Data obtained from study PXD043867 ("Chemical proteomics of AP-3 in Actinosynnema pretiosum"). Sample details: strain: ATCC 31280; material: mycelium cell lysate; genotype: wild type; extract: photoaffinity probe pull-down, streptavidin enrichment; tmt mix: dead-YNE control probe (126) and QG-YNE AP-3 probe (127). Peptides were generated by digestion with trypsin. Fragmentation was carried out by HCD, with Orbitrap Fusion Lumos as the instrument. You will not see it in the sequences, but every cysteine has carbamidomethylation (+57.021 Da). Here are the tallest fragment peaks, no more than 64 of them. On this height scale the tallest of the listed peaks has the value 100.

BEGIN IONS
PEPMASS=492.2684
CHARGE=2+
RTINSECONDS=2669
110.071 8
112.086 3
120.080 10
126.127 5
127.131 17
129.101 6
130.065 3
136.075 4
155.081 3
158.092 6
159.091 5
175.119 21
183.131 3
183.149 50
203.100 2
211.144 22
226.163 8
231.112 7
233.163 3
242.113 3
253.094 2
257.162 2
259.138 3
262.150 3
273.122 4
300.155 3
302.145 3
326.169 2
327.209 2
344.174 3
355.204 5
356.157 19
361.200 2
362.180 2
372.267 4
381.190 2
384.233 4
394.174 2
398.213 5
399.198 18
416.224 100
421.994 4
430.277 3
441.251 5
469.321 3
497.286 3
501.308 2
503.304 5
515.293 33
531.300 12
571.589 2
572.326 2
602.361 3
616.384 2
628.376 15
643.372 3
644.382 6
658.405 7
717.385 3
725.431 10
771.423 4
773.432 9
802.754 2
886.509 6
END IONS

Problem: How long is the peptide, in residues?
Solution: A total of 9 residues.

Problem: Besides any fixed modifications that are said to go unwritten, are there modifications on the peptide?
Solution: Yes. Reportable: cyclisation to pyroglutamate on the N-terminus.

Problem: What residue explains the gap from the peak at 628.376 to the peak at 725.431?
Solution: Gap: 97.055 | Match: proline (P) | Residue mass: 97.053

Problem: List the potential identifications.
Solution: [Gln->pyro-Glu]-QFPIVPGSR
Confidence in the match: almost certain

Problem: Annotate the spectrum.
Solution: 175.12 y1 | 262.15 y2 | 416.22 y4 | 515.29 y5 | 628.38 y6 | 725.43 y7 | 356.16 b3 | 158.09 y1-17 | 302.15 y3-17 | 398.21 y4-18 | 399.20 y4-17 | 497.29 y5-18 | 231.11 a2 | 155.08 internal-PG | 183.15 internal-PI-28 | 211.14 internal-PI | 242.11 internal-PGS | 112.09 imm(R-17) | 120.08 imm(F)

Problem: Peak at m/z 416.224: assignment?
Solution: The signal at m/z 416.224 is annotated y4: the last 4 residues (PGSR), charge 1+.